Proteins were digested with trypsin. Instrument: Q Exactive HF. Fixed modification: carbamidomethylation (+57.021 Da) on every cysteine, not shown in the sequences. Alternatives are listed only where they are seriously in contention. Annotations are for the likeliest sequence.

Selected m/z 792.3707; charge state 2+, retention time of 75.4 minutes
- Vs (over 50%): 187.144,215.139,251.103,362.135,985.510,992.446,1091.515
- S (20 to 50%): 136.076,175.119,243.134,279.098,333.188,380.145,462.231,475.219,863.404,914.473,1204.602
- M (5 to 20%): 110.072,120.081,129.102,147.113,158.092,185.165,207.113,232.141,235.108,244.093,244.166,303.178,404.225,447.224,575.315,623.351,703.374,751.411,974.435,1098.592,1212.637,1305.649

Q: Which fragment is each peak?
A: {"175.119": "y(1)+ +R", "232.141": "y(2)+ +G", "333.188": "y(3)+ +T", "462.231": "y(4)+ +E", "575.315": "y(5)+ +L", "703.374": "y(6)+ +Q", "863.404": "y(7)+ +C", "992.446": "y(8)+ +E", "1091.515": "y(9)+ +V", "1204.602": "y(10)+ +L", "1305.649": "y(11)+ +T", "279.098": "b(2)+ +DY", "380.145": "b(3)+ +T", "158.092": "y(1)-NH3+", "974.435": "y(8)-H2O+", "362.135": "b(3)-H2O+", "475.219": "b(4)-H2O+", "251.103": "a(2)+", "187.144": "int. TL-CO", "215.139": "int. TL", "136.076": "imm. Y"}

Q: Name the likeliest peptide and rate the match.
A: DYTLVECQLETGR
Match confidence: almost certain
Alternative assignments: none
Probably co-isolated: LEENIAYQYATIR [z=2] - b(2)+ 243.134, y(5)+ 623.351, y(6)+ 751.411, y(7)+ 914.473, y(8)+ 985.510, y(9)+ 1098.592, y(10)+ 1212.637